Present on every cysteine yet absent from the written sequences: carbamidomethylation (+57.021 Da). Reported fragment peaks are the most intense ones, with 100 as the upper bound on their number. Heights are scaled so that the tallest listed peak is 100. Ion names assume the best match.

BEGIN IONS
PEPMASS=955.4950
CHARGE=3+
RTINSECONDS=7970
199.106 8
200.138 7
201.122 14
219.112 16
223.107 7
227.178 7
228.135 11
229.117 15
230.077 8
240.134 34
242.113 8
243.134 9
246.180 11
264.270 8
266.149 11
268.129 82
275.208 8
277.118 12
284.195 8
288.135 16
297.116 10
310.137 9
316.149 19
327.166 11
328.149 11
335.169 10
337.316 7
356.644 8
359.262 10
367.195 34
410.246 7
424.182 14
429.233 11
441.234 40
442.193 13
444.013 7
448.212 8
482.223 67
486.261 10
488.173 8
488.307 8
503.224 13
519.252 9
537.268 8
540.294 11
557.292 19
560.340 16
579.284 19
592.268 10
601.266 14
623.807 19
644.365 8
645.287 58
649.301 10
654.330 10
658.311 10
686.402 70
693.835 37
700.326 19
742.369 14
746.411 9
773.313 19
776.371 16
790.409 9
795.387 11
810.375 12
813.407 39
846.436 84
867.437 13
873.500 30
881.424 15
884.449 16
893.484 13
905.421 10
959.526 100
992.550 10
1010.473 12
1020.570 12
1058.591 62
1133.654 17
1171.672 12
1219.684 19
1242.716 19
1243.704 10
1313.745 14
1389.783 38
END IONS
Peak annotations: y2 +VK = 246.180 | y3 +L = 359.262 | y4 +E = 488.307 | y6 +PT = 686.402 | y7 +C = 846.436 | y8 +L = 959.526 | y9 +V = 1058.591 | y10 +L = 1171.672 | y11 +A = 1242.716 | y12 +A = 1313.745 | b2 +LS = 201.122 | b3 +D = 316.149 | b4 +L = 429.233 | b5 +Q = 557.292 | b7 +NA = 742.369 | b8 +A = 813.407 | b9 +A = 884.449 | b8-H2O = 795.387 | ALV internal = 284.195 | PTE-H2O internal = 310.137 | PTE internal = 328.149 | PTEL internal = 441.234
Hits:
* LSDLQNAAAGSFASAFAALVLCPTELVK (90%)
Molecular formula: C128H206N32O40S
Monoisotopic mass: 2863.4790 Da
Error: -5.5 ppm
Explained intensity: 37%
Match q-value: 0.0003
From protein: Mitochondrial ornithine transporter 1 (SLC25A15, Q9Y619)
Position in protein: 104-131
Species: Homo sapiens

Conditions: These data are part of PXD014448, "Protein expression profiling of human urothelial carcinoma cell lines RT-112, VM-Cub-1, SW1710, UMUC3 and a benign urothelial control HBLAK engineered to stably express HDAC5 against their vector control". The sample under study is from Homo sapiens. The sample: strain: HBLAK; material: cultured cells; genotype: empty vector control; health: benign urothelial; medium: CnT-Prime epithelial culture medium. Proteolysis: trypsin. The spectra come from Q Exactive, and fragmentation was by HCD.